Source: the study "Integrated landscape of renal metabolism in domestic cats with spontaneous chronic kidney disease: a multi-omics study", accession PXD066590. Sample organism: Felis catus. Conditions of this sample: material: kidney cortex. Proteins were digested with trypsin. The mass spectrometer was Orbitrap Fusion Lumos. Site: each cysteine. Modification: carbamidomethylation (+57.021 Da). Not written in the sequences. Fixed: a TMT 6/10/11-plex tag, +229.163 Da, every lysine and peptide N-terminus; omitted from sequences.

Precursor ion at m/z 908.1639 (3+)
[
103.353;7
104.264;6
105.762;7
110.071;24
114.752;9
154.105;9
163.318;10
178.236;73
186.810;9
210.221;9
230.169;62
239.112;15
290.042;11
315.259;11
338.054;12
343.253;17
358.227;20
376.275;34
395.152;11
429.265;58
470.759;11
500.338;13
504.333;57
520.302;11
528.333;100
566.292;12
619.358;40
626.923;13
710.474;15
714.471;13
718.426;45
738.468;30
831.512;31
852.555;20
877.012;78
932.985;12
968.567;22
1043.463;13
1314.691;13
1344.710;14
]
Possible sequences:
1. QAVPLIGSQANTEDTHLVDQK (99%)
Calculated mass: 2721.4703 Da | Share of listed intensity explained: 58% | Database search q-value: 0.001 | Protein: Cyclin-dependent kinase inhibitor 1B (CDKN1B, O19001) | Position in protein: 114-134 | Protein's organism: Felis catus | Precursor neutral mass: 2721.470 Da
Fragment assignments:
[
103.353;7 <?>
104.264;6 <?>
105.762;7 <?>
110.071;24 <Imm-H>
114.752;9 <?>
154.105;9 <?>
163.318;10 <?>
178.236;73 <?>
186.810;9 <?>
210.221;9 <?>
230.169;62 <tag ion>
239.112;15 <int. TH>
290.042;11 <?>
315.259;11 <?>
338.054;12 <?>
343.253;17 <?>
358.227;20 <b1>
376.275;34 <y1>
395.152;11 <?>
429.265;58 <b2>
470.759;11 <?>
500.338;13 <a3>
504.333;57 <y2>
520.302;11 <?>
528.333;100 <b3>
566.292;12 <?>
619.358;40 <y3>
626.923;13 <?>
710.474;15 <a5>
714.471;13 <?>
718.426;45 <y4>
738.468;30 <b5>
831.512;31 <y5>
852.555;20 <?>
877.012;78 <?>
932.985;12 <?>
968.567;22 <y6>
1043.463;13 <?>
1314.691;13 <?>
1344.710;14 <?>
]